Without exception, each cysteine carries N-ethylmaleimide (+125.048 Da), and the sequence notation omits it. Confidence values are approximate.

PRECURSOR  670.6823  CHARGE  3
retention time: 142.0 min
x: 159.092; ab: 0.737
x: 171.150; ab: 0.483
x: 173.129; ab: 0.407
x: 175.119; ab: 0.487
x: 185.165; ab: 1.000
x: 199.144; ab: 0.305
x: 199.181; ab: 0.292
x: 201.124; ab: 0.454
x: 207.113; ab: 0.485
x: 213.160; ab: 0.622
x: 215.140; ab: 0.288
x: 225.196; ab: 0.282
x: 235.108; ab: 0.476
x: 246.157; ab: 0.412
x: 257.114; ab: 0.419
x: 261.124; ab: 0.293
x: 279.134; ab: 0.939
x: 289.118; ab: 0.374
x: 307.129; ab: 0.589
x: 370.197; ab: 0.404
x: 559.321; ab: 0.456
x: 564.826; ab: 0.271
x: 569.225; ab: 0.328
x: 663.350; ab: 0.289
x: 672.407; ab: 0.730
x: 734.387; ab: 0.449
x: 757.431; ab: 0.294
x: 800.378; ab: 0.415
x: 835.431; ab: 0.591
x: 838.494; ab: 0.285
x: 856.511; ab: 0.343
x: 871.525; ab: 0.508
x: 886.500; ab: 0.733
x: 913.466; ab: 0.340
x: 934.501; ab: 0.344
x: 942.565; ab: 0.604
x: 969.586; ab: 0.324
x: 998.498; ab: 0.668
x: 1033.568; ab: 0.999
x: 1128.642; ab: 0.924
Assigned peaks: 175.119 (y1) | 663.350 (y5) | 734.387 (y6) | 835.431 (y7) | 998.498 (y8) | 199.144 (b2) | 800.378 (b8) | 913.466 (b9) | 934.501 (y8-CH4SO) | 1033.568 (y9-CH4SO) | 171.150 (a2)
Rank 1: VVGIDNSDIVYTAM[+15.9949]DIIR
Estimated probability: 0.90
Also possible: none close
Modified residues: oxidation on M14 | Calculated monoisotopic mass: 2009.0139 Da | Explained intensity: 27% | Bond coverage: 8 of 17 | Taxon: Drosophila melanogaster | Order not shown by the fragments: G3-D8, M14-I17

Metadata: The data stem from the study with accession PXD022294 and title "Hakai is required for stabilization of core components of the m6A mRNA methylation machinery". The sample is from Drosophila melanogaster. Sample conditions: strain: S2R+; material: cells; silac mix: Hakai knockdown (heavy) vs lacZ control knockdown (light), forward. For digestion, trypsin was used. These are HCD spectra acquired on Q Exactive Plus.